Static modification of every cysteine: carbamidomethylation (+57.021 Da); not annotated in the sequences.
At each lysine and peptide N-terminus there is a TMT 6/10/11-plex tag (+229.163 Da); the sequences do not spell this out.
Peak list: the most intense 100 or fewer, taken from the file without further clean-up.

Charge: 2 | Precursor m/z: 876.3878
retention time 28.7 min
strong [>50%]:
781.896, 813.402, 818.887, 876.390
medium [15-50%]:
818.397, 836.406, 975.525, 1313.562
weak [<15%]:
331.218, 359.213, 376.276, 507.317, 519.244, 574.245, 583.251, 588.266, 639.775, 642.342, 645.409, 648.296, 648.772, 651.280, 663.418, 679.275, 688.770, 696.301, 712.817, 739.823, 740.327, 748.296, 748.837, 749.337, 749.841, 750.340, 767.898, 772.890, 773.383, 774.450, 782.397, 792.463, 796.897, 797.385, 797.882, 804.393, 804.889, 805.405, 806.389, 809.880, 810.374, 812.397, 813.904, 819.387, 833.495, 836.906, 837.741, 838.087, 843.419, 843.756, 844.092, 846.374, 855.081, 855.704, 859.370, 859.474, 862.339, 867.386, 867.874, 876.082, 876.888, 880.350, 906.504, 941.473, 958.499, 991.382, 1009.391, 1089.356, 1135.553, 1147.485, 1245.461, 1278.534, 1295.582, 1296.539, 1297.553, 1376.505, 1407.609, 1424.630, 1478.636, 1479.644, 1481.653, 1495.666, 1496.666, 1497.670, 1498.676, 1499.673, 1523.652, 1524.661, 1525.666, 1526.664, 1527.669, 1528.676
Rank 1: ECCS[+79.9663]NERMK
Certainty: high
Chemical formula: C60[13C]8H117N18[15N]2O25PS3 | Monoisotopic mass: 1750.7608 Da | Cleavages seen: 8 of 8 | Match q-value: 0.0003 | Protein: Phosphatidylinositol 4-phosphate 5-kinase (PIP5K, Q8I239) | Position in protein: 811-819 | Taxon: Plasmodium falciparum | Observed mass: 1750.761 Da | Order not shown by the fragments: none
Annotated peaks:
a1: 331.22
b1: 359.21
y1: 376.28
y2: 507.32
b2: 519.24
b7-H3PO4^2+: 574.25
y3-H2O: 645.41
y8-H3PO4^2+: 648.30
a3: 651.28
y3: 663.42
b3: 679.28
y8-NH3^2+: 688.77
b4-H3PO4: 748.30
y4-H2O: 774.45
y4: 792.46
b5-H3PO4: 862.34
prec-H2O^2+: 867.39
prec-NH3^2+: 867.87
prec^2+: 876.39
prec^2+ isotope: 876.89
y5: 906.50
y6-H3PO4: 975.53
b6-H3PO4: 991.38
b6: 1089.36
y7-H3PO4: 1135.55
b7-H3PO4: 1147.49
b7: 1245.46
b8-H3PO4: 1278.53
y8-H3PO4: 1295.58
b8: 1376.51

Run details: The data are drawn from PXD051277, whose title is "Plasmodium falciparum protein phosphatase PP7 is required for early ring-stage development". The sample was sourced from Plasmodium falciparum 3D7. Sample conditions: strain: 3D7 DiCre PP7-HA:loxP; material: schizonts (saponin-lysed parasite pellet); medium: RPMI 1640 with Albumax II in human erythrocytes; extract: SMOAC phosphopeptide enrichment, basic reversed-phase fractionation; tmt channels: vehicle (DMSO) vs rapamycin-induced PP7 disruption, 5 each; fraction: fraction 4. The digest was prepared with trypsin. The measurements used Orbitrap Eclipse as the mass spectrometer and CID for fragmentation.